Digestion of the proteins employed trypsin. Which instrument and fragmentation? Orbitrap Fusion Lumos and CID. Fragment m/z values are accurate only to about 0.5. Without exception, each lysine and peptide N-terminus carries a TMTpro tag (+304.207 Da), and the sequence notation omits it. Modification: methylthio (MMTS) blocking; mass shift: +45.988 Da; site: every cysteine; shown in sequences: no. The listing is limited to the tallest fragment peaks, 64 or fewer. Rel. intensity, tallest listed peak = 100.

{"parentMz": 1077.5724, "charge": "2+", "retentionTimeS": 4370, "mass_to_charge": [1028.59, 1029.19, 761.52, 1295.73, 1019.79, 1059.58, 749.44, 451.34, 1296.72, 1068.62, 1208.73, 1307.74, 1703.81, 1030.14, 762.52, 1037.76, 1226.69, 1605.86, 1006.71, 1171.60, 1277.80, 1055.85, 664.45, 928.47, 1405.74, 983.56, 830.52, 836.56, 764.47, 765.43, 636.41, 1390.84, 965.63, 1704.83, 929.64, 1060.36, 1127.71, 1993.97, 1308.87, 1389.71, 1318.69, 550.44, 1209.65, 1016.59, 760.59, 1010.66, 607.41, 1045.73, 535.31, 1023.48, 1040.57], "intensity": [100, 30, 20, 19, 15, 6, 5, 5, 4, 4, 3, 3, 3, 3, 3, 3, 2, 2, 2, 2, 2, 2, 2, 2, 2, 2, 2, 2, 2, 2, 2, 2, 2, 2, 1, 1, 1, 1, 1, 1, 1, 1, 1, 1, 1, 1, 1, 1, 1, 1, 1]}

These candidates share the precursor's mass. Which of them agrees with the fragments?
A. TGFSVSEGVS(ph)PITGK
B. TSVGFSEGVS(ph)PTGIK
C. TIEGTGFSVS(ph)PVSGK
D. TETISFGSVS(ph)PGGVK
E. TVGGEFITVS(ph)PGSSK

Best fit: D

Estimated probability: 0.99
Identified fragments: 451.34 (y1 +K) | 550.44 (y2 +V) | 607.41 (y3 +G) | 664.45 (y4 +G) | 761.52 (y5 +P) | 928.47 (y6 +S(ph)) | 1171.60 (y9 +GSV) | 535.31 (b2 +TE) | 636.41 (b3 +T) | 749.44 (b4 +I) | 983.56 (b6 +SF) | 1040.57 (b7 +G) | 1226.69 (b9 +SV) | 1703.81 (b14) | 830.52 (y6-H3PO4) | 929.64 (y7-H3PO4) | 1016.59 (y8-H3PO4) | 1307.74 (y11-H3PO4) | 1208.73 (b9-H2O) | 1295.73 (b10-H3PO4) | 1605.86 (b14-H3PO4) | 1028.59 (precursor-H3PO4²⁺) | 1068.62 (precursor-H2O²⁺) | 762.52 (y5 M+1) | 1296.72 (b10-H3PO4 M+1) | 1308.87 (y11-H3PO4 M+1) | 1704.83 (b14 M+1)